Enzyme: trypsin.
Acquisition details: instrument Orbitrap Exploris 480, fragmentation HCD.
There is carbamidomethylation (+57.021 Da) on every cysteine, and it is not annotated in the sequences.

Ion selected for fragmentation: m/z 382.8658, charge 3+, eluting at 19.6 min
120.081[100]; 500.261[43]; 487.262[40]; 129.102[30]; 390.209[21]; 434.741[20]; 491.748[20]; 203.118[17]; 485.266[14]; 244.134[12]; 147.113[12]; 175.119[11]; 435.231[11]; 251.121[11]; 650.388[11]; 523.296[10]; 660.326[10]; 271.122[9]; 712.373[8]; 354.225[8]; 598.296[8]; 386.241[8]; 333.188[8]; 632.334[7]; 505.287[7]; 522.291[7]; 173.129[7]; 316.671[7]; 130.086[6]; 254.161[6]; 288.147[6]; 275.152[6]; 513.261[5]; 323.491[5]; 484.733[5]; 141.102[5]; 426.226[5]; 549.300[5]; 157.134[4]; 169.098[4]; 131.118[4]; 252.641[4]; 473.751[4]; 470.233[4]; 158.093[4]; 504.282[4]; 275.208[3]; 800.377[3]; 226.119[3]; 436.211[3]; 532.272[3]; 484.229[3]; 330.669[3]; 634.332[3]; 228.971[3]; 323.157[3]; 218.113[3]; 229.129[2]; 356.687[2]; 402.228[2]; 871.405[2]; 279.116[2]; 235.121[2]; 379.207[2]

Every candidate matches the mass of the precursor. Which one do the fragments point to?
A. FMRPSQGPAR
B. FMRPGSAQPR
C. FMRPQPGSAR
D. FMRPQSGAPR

Option C, FMRPQPGSAR. The counts of b and y ions that match are 8 for A, 8 for B, 14 for C and 12 for D.

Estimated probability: 99%
What each peak is:
immonium F 120.081
y1-17 158.093
y1 175.119
b3^2 218.113
internal PQ 226.119
y2-17 229.129
y5^2 244.134
a2 251.121
internal RP 254.161
b2 279.116
internal MR 288.147
b5^2 330.669
y3 333.188
y7^2 356.687
y4 390.209
y8-17^2 426.226
y8^2 434.741
y5-17 470.233
y5 487.262
y9-17^2 491.748
y9^2 500.261
internal MRPQ 513.261
b4 532.272
y6-17 598.296
a5 632.334
b5 660.326
y7 712.373